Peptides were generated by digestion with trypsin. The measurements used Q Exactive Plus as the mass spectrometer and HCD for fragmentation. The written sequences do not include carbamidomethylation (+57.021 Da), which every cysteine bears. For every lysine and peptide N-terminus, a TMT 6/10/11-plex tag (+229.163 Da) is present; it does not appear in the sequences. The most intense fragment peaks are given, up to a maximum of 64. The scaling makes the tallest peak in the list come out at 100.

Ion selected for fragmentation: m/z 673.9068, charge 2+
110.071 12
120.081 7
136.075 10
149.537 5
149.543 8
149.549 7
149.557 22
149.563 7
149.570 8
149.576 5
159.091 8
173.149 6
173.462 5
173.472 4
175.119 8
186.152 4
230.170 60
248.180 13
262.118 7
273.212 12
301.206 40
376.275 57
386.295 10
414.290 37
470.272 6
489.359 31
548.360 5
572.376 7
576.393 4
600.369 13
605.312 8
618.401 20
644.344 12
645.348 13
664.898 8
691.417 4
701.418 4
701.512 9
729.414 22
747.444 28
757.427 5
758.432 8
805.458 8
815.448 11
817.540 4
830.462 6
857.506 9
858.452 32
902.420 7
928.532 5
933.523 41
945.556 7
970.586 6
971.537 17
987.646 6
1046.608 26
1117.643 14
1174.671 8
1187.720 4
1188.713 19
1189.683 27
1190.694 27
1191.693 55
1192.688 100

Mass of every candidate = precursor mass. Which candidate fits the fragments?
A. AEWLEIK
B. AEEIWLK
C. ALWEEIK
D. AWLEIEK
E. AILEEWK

Answer: C (ALWEEIK).

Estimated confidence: 99%
Fragment annotation: y1 at 376.275 | y2 at 489.359 | y3 at 618.401 | y4 at 747.444 | y5 at 933.523 | y6 at 1046.608 | b1 at 301.206 | b2 at 414.290 | b3 at 600.369 | b4 at 729.414 | b5 at 858.452 | b6 at 971.537 | a1 at 273.212 | a2 at 386.295 | a3 at 572.376 | a4 at 701.418 | a5 at 830.462 | parent-H2O++ at 664.898 | imm W at 159.091 | intact tag at 230.170